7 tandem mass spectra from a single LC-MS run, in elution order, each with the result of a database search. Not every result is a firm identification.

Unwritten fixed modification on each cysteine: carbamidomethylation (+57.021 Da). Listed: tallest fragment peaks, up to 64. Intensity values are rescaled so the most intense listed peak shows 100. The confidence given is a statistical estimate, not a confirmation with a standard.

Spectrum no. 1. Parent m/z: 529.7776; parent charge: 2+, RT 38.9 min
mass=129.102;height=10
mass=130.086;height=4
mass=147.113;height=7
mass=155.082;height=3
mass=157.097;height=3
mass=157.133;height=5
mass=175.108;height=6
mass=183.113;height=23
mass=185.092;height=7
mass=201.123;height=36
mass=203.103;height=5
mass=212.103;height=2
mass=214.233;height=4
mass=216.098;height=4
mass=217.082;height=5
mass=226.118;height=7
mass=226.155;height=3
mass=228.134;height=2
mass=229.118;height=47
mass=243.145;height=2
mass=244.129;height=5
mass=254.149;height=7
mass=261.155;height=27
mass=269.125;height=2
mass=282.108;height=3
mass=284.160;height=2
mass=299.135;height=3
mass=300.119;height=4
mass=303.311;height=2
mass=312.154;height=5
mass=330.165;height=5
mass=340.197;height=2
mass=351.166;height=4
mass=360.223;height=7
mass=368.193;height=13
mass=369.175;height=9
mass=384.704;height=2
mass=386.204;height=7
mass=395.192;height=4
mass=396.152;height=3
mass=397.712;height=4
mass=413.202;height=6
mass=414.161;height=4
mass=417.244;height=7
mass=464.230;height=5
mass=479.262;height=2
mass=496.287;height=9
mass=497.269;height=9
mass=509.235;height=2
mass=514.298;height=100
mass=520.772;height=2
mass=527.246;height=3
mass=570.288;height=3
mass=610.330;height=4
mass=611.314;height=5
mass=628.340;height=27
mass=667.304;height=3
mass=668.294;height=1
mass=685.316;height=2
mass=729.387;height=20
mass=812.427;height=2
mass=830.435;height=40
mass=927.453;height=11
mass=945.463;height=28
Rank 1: LN[Deamidated]TTNPGVNK (99%)
Monoisotopic mass: 1057.5404 Da; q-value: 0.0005
Fragment annotation:
mass=129.102;height=10 [y1-H2O]
mass=130.086;height=4 [y1-NH3]
mass=147.113;height=7 [y1]
mass=155.082;height=3 [int(PG)]
mass=157.097;height=3 [int(GV)]
mass=157.133;height=5 [?]
mass=175.108;height=6 [int(TT-CO)]
mass=183.113;height=23 [?]
mass=185.092;height=7 [int(TT-H2O)]
mass=201.123;height=36 [a2]
mass=203.103;height=5 [int(TT)]
mass=212.103;height=2 [int(NP)]
mass=214.233;height=4 [?]
mass=216.098;height=4 [int(TN)]
mass=217.082;height=5 [int(N[Deamidated]T)]
mass=226.118;height=7 [?]
mass=226.155;height=3 [?]
mass=228.134;height=2 [?]
mass=229.118;height=47 [b2]
mass=243.145;height=2 [y2-H2O]
mass=244.129;height=5 [y2-NH3]
mass=254.149;height=7 [int(PGV)]
mass=261.155;height=27 [y2]
mass=269.125;height=2 [int(NPG)]
mass=282.108;height=3 [?]
mass=284.160;height=2 [?]
mass=299.135;height=3 [?]
mass=300.119;height=4 [?]
mass=303.311;height=2 [?]
mass=312.154;height=5 [b3-H2O]
mass=330.165;height=5 [b3]
mass=340.197;height=2 [?]
mass=351.166;height=4 [?]
mass=360.223;height=7 [y3]
mass=368.193;height=13 [int(NPGV)]
mass=369.175;height=9 [?]
mass=384.704;height=2 [?]
mass=386.204;height=7 [?]
mass=395.192;height=4 [?]
mass=396.152;height=3 [?]
mass=397.712;height=4 [?]
mass=413.202;height=6 [b4-H2O]
mass=414.161;height=4 [?]
mass=417.244;height=7 [y4]
mass=464.230;height=5 [y9-H2O++]
mass=479.262;height=2 [?]
mass=496.287;height=9 [?]
mass=497.269;height=9 [y5-NH3]
mass=509.235;height=2 [?]
mass=514.298;height=100 [y5]
mass=520.772;height=2 [precursor-H2O++]
mass=527.246;height=3 [b5-H2O]
mass=570.288;height=3 [?]
mass=610.330;height=4 [?]
mass=611.314;height=5 [y6-NH3]
mass=628.340;height=27 [y6]
mass=667.304;height=3 [?]
mass=668.294;height=1 [?]
mass=685.316;height=2 [?]
mass=729.387;height=20 [y7]
mass=812.427;height=2 [y8-H2O]
mass=830.435;height=40 [y8]
mass=927.453;height=11 [y9-H2O]
mass=945.463;height=28 [y9]

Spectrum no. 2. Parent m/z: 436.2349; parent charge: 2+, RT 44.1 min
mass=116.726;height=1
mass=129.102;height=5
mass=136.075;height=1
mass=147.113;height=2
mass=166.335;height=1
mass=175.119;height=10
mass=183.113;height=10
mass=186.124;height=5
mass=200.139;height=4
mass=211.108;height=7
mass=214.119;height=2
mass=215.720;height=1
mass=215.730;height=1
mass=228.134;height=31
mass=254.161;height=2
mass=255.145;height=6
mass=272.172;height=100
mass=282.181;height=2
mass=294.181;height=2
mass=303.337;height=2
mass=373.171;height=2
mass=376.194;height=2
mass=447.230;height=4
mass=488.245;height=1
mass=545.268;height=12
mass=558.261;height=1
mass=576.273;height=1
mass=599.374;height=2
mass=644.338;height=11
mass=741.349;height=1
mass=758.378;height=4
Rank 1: LNVGTN[Deamidated]PR (99%)
Monoisotopic mass: 870.4559 Da; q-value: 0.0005
Fragment annotation:
mass=116.726;height=1 [?]
mass=129.102;height=5 [?]
mass=136.075;height=1 [?]
mass=147.113;height=2 [?]
mass=166.335;height=1 [?]
mass=175.119;height=10 [y1]
mass=183.113;height=10 [?]
mass=186.124;height=5 [int(NV-CO)]
mass=200.139;height=4 [a2]
mass=211.108;height=7 [b2-NH3]
mass=214.119;height=2 [int(NV)]
mass=215.720;height=1 [?]
mass=215.730;height=1 [?]
mass=228.134;height=31 [b2]
mass=254.161;height=2 [y2-H2O]
mass=255.145;height=6 [y2-NH3]
mass=272.172;height=100 [y2]
mass=282.181;height=2 [?]
mass=294.181;height=2 [?]
mass=303.337;height=2 [?]
mass=373.171;height=2 [int(VGTN[Deamidated])]
mass=376.194;height=2 [?]
mass=447.230;height=4 [?]
mass=488.245;height=1 [y4]
mass=545.268;height=12 [y5]
mass=558.261;height=1 [?]
mass=576.273;height=1 [?]
mass=599.374;height=2 [?]
mass=644.338;height=11 [y6]
mass=741.349;height=1 [y7-NH3]
mass=758.378;height=4 [y7]

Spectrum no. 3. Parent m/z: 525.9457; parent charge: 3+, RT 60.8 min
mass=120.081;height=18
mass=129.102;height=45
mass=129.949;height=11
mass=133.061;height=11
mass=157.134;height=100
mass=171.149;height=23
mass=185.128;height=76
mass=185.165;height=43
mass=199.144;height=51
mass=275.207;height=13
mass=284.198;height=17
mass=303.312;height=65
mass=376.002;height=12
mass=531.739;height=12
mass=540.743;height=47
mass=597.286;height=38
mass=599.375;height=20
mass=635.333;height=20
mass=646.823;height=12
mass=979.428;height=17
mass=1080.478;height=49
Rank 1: ALVVITDNN[Deamidated]SGTDKK (50%); ALVVITDN[Deamidated]NSGTDKK (45%)
Fragment annotation for the leading candidate:
mass=120.081;height=18 [?]
mass=129.102;height=45 [y1-H2O]
mass=129.949;height=11 [?]
mass=133.061;height=11 [?]
mass=157.134;height=100 [a2]
mass=171.149;height=23 [int(VV-CO)]
mass=185.128;height=76 [b2]
mass=185.165;height=43 [?]
mass=199.144;height=51 [int(VV)]
mass=275.207;height=13 [y2]
mass=284.198;height=17 [b3]
mass=303.312;height=65 [?]
mass=376.002;height=12 [?]
mass=531.739;height=12 [y10-H2O++]
mass=540.743;height=47 [y10++]
mass=597.286;height=38 [y11++]
mass=599.375;height=20 [?]
mass=635.333;height=20 [y6]
mass=646.823;height=12 [y12++]
mass=979.428;height=17 [y9]
mass=1080.478;height=49 [y10]

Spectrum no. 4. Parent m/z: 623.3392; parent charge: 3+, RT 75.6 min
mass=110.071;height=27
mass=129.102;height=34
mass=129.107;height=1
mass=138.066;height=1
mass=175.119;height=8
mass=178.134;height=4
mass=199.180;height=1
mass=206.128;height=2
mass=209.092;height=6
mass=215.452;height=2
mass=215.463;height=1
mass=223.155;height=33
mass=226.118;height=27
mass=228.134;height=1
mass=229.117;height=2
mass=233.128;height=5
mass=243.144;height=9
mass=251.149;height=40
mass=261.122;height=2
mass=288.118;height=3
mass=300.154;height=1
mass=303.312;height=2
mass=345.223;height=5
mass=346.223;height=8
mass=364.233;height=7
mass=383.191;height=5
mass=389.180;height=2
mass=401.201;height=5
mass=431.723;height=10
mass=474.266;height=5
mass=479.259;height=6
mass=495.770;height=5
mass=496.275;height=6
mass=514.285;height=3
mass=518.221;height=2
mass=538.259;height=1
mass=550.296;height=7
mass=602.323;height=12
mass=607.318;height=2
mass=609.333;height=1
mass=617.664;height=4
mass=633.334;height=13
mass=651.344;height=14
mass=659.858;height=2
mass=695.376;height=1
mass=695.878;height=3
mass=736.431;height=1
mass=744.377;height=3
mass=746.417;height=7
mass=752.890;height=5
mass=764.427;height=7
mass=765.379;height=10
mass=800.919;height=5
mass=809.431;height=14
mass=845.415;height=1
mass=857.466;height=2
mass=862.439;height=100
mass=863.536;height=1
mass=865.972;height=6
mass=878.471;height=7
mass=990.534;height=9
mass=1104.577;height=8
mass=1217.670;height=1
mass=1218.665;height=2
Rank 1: HLIN[Deamidated]ATLNKPYQEVAR (99%)
Monoisotopic mass: 1866.9952 Da; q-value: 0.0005
Fragment annotation:
mass=110.071;height=27 [imm H]
mass=129.102;height=34 [?]
mass=129.107;height=1 [?]
mass=138.066;height=1 [?]
mass=175.119;height=8 [y1]
mass=178.134;height=4 [?]
mass=199.180;height=1 [?]
mass=206.128;height=2 [?]
mass=209.092;height=6 [?]
mass=215.452;height=2 [?]
mass=215.463;height=1 [?]
mass=223.155;height=33 [a2]
mass=226.118;height=27 [?]
mass=228.134;height=1 [int(LN)]
mass=229.117;height=2 [int(IN[Deamidated])]
mass=233.128;height=5 [int(PY-CO)]
mass=243.144;height=9 [int(NK)]
mass=251.149;height=40 [b2]
mass=261.122;height=2 [int(PY)]
mass=288.118;height=3 [int(N[Deamidated]AT)]
mass=300.154;height=1 [int(IN[Deamidated]A)]
mass=303.312;height=2 [?]
mass=345.223;height=5 [y3]
mass=346.223;height=8 [b3-H2O]
mass=364.233;height=7 [b3]
mass=383.191;height=5 [?]
mass=389.180;height=2 [int(PYQ)]
mass=401.201;height=5 [int(IN[Deamidated]AT)]
mass=431.723;height=10 [y7++]
mass=474.266;height=5 [y4]
mass=479.259;height=6 [b4]
mass=495.770;height=5 [y8++]
mass=496.275;height=6 [y8++ 13C]
mass=514.285;height=3 [?]
mass=518.221;height=2 [int(PYQE)]
mass=538.259;height=1 [?]
mass=550.296;height=7 [b5]
mass=602.323;height=12 [y5]
mass=607.318;height=2 [?]
mass=609.333;height=1 [y10++]
mass=617.664;height=4 [precursor-NH3+++]
mass=633.334;height=13 [b6-H2O]
mass=651.344;height=14 [b6]
mass=659.858;height=2 [y11++]
mass=695.376;height=1 [y12++]
mass=695.878;height=3 [?]
mass=736.431;height=1 [a7]
mass=744.377;height=3 [y13-NH3++]
mass=746.417;height=7 [b7-H2O]
mass=752.890;height=5 [y13++]
mass=764.427;height=7 [b7]
mass=765.379;height=10 [?]
mass=800.919;height=5 [y14-NH3++]
mass=809.431;height=14 [y14++]
mass=845.415;height=1 [y7-NH3]
mass=857.466;height=2 [y15-NH3++]
mass=862.439;height=100 [y7]
mass=863.536;height=1 [?]
mass=865.972;height=6 [y15++]
mass=878.471;height=7 [b8]
mass=990.534;height=9 [y8]
mass=1104.577;height=8 [y9]
mass=1217.670;height=1 [y10]
mass=1218.665;height=2 [?]

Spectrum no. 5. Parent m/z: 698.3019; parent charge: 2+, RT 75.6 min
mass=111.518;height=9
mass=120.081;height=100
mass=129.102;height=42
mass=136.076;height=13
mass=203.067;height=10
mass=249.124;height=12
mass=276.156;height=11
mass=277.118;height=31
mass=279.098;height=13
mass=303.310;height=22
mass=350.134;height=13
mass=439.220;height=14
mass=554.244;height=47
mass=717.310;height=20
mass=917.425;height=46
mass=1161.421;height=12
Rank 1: SDFETVYN[Deamidated]YEK (99%)
Monoisotopic mass: 1394.5878 Da; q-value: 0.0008
Fragment annotation:
mass=111.518;height=9 [?]
mass=120.081;height=100 [imm F]
mass=129.102;height=42 [y1-H2O]
mass=136.076;height=13 [imm Y]
mass=203.067;height=10 [b2]
mass=249.124;height=12 [int(FE-CO)]
mass=276.156;height=11 [y2]
mass=277.118;height=31 [int(FE)]
mass=279.098;height=13 [int(YN[Deamidated])]
mass=303.310;height=22 [?]
mass=350.134;height=13 [b3]
mass=439.220;height=14 [y3]
mass=554.244;height=47 [y4]
mass=717.310;height=20 [y5]
mass=917.425;height=46 [y7]
mass=1161.421;height=12 [?]

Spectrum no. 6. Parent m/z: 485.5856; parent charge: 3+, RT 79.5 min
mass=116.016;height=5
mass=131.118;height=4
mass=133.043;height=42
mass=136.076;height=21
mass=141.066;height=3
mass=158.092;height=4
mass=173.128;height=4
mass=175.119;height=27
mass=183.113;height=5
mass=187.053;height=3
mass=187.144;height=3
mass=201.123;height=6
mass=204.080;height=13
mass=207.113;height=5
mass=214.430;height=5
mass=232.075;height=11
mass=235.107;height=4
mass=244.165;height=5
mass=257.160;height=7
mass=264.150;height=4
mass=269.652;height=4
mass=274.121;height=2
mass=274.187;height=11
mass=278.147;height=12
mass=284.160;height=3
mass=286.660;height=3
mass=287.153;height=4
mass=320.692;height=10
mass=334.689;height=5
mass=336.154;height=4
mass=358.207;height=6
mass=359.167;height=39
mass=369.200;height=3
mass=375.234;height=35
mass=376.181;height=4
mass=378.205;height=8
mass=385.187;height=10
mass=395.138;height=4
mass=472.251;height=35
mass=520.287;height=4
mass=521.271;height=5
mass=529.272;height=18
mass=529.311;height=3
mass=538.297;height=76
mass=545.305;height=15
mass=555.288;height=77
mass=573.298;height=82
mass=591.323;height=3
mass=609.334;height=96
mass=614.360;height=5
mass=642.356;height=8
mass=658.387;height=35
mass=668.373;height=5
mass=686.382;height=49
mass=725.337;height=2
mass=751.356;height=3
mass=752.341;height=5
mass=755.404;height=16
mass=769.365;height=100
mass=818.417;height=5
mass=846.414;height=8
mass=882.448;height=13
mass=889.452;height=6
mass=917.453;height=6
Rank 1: RSN[Deamidated]LTLCAYTVR (90%)
Monoisotopic mass: 1453.7347 Da
Fragment annotation:
mass=116.016;height=5 [?]
mass=131.118;height=4 [?]
mass=133.043;height=42 [imm C(cam)]
mass=136.076;height=21 [imm Y]
mass=141.066;height=3 [?]
mass=158.092;height=4 [y1-NH3]
mass=173.128;height=4 [int(TV-CO)]
mass=175.119;height=27 [y1]
mass=183.113;height=5 [int(TV-H2O)]
mass=187.053;height=3 [?]
mass=187.144;height=3 [?]
mass=201.123;height=6 [int(TV)]
mass=204.080;height=13 [int(CA-CO)]
mass=207.113;height=5 [int(AY-CO)]
mass=214.430;height=5 [?]
mass=232.075;height=11 [int(CA)]
mass=235.107;height=4 [int(AY)]
mass=244.165;height=5 [?]
mass=257.160;height=7 [y2-NH3]
mass=264.150;height=4 [?]
mass=269.652;height=4 [y4++]
mass=274.121;height=2 [int(LC)]
mass=274.187;height=11 [y2]
mass=278.147;height=12 [b5-H2O++]
mass=284.160;height=3 [?]
mass=286.660;height=3 [?]
mass=287.153;height=4 [b5++]
mass=320.692;height=10 [?]
mass=334.689;height=5 [b6-H2O++]
mass=336.154;height=4 [int(AYT)]
mass=358.207;height=6 [y3-NH3]
mass=359.167;height=39 [b3]
mass=369.200;height=3 [?]
mass=375.234;height=35 [y3]
mass=376.181;height=4 [y6-H2O++]
mass=378.205;height=8 [?]
mass=385.187;height=10 [y6++]
mass=395.138;height=4 [int(CAY)]
mass=472.251;height=35 [b4]
mass=520.287;height=4 [y4-H2O]
mass=521.271;height=5 [y4-NH3]
mass=529.272;height=18 [?]
mass=529.311;height=3 [?]
mass=538.297;height=76 [y4]
mass=545.305;height=15 [a5]
mass=555.288;height=77 [b5-H2O]
mass=573.298;height=82 [b5]
mass=591.323;height=3 [y5-H2O]
mass=609.334;height=96 [y5]
mass=614.360;height=5 [?]
mass=642.356;height=8 [?]
mass=658.387;height=35 [a6]
mass=668.373;height=5 [b6-H2O]
mass=686.382;height=49 [b6]
mass=725.337;height=2 [?]
mass=751.356;height=3 [y6-H2O]
mass=752.341;height=5 [y6-NH3]
mass=755.404;height=16 [?]
mass=769.365;height=100 [y6]
mass=818.417;height=5 [a7]
mass=846.414;height=8 [b7]
mass=882.448;height=13 [y7]
mass=889.452;height=6 [a8]
mass=917.453;height=6 [b8]

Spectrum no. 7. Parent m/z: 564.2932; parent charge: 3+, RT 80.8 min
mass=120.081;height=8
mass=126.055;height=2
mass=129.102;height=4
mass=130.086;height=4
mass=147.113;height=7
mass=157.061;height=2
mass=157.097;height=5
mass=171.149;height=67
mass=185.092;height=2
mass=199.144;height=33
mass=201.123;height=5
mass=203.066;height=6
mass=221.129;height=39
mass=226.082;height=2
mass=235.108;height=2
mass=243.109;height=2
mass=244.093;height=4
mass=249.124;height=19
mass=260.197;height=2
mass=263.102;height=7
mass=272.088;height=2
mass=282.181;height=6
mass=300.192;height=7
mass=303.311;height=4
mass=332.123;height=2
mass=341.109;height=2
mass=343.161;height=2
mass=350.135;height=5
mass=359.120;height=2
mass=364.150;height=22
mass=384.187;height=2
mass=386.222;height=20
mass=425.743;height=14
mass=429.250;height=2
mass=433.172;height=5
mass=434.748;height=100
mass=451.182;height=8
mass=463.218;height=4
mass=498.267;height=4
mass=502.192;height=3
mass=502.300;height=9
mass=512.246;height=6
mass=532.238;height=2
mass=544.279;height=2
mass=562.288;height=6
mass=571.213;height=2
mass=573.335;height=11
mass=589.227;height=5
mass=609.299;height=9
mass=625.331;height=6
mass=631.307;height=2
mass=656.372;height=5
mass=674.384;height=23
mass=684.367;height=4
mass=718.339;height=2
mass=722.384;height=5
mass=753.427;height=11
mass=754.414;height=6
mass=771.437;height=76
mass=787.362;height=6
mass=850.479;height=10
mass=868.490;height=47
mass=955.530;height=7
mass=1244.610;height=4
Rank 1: VVTFN[Deamidated]SSSPPTANQLK (90%)
Monoisotopic mass: 1689.8574 Da
Fragment annotation:
mass=120.081;height=8 [imm F]
mass=126.055;height=2 [?]
mass=129.102;height=4 [y1-H2O]
mass=130.086;height=4 [y1-NH3]
mass=147.113;height=7 [y1]
mass=157.061;height=2 [?]
mass=157.097;height=5 [int(SP-CO)]
mass=171.149;height=67 [a2]
mass=185.092;height=2 [int(SP)]
mass=199.144;height=33 [b2]
mass=201.123;height=5 [int(VT)]
mass=203.066;height=6 [int(N[Deamidated]S)]
mass=221.129;height=39 [int(TF-CO)]
mass=226.082;height=2 [?]
mass=235.108;height=2 [int(FN[Deamidated]-CO)]
mass=243.109;height=2 [int(NQ)]
mass=244.093;height=4 [?]
mass=249.124;height=19 [int(TF)]
mass=260.197;height=2 [y2]
mass=263.102;height=7 [int(FN[Deamidated])]
mass=272.088;height=2 [?]
mass=282.181;height=6 [b3-H2O]
mass=300.192;height=7 [b3]
mass=303.311;height=4 [?]
mass=332.123;height=2 [int(FN[Deamidated]S-H2O)]
mass=341.109;height=2 [?]
mass=343.161;height=2 [?]
mass=350.135;height=5 [int(FN[Deamidated]S)]
mass=359.120;height=2 [?]
mass=364.150;height=22 [int(TFN[Deamidated])]
mass=384.187;height=2 [int(PTAN)]
mass=386.222;height=20 [y7++]
mass=425.743;height=14 [y8-H2O++]
mass=429.250;height=2 [b4-H2O]
mass=433.172;height=5 [?]
mass=434.748;height=100 [y8++]
mass=451.182;height=8 [int(TFN[Deamidated]S)]
mass=463.218;height=4 [int(VTFN[Deamidated])]
mass=498.267;height=4 [?]
mass=502.192;height=3 [?]
mass=502.300;height=9 [y4]
mass=512.246;height=6 [int(PTANQ)]
mass=532.238;height=2 [?]
mass=544.279;height=2 [b5-H2O]
mass=562.288;height=6 [b5]
mass=571.213;height=2 [?]
mass=573.335;height=11 [y5]
mass=589.227;height=5 [?]
mass=609.299;height=9 [int(PPTANQ)]
mass=625.331;height=6 [int(PTANQL)]
mass=631.307;height=2 [b6-H2O]
mass=656.372;height=5 [y6-H2O]
mass=674.384;height=23 [y6]
mass=684.367;height=4 [?]
mass=718.339;height=2 [b7-H2O]
mass=722.384;height=5 [?]
mass=753.427;height=11 [y7-H2O]
mass=754.414;height=6 [y7-NH3]
mass=771.437;height=76 [y7]
mass=787.362;height=6 [?]
mass=850.479;height=10 [y8-H2O]
mass=868.490;height=47 [y8]
mass=955.530;height=7 [y9]
mass=1244.610;height=4 [y12]

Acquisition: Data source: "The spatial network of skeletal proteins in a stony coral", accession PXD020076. The sample was sourced from Stylophora pistillata. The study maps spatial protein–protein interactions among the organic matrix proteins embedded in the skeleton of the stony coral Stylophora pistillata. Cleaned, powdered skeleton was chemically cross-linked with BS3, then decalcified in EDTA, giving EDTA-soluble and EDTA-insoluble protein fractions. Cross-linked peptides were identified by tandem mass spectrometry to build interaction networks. Recorded for this sample: material: skeleton (cleaned skeletal powder); treatment: BS3 cross-linking; extract: EDTA-soluble skeletal organic matrix. Digestion was done with trypsin. Acquisition was done on Q Exactive HF.